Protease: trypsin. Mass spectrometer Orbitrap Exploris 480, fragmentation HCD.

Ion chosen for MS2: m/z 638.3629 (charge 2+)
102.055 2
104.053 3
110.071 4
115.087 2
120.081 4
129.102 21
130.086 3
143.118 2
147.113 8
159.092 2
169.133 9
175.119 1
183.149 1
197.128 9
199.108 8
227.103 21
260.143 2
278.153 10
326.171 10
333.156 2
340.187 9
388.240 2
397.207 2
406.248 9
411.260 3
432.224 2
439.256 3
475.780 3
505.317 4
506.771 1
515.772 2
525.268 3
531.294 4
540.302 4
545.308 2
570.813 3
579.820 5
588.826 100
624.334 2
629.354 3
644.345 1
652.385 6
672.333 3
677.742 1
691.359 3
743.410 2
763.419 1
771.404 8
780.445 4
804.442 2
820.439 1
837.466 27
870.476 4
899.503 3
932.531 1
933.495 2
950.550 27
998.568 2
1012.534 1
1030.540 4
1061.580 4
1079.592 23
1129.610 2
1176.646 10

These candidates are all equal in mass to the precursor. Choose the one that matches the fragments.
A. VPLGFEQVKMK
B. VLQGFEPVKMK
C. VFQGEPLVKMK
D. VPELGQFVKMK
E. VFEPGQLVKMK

D

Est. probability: 99%
Peak identities: {"102.055": "imm E", "104.053": "imm M", "120.081": "imm F", "129.102": "y1-H2O", "130.086": "y1-NH3", "147.113": "y1", "169.133": "a2", "197.128": "b2", "199.108": "int(PE-CO)", "227.103": "int(PE)", "260.143": "y2-H2O", "278.153": "y2", "326.171": "b3", "333.156": "int(GQF)", "340.187": "int(PEL)", "388.240": "y3-H2O", "397.207": "int(PELG)", "406.248": "y3", "411.260": "a4", "432.224": "int(GQFV)", "439.256": "b4", "475.780": "y8 2+", "505.317": "y4", "525.268": "int(PELGQ)", "531.294": "y9-H2O 2+", "540.302": "y9 2+", "579.820": "y10-H2O 2+", "588.826": "y10 2+", "624.334": "b6", "629.354": "precursor-H2O 2+", "652.385": "y5", "672.333": "int(PELGQF)", "743.410": "a7", "763.419": "y6-NH3", "771.404": "b7", "780.445": "y6", "820.439": "y7-NH3", "837.466": "y7", "870.476": "b8", "950.550": "y8", "998.568": "b9", "1061.580": "y9-H2O", "1079.592": "y9", "1129.610": "b10", "1176.646": "y10"}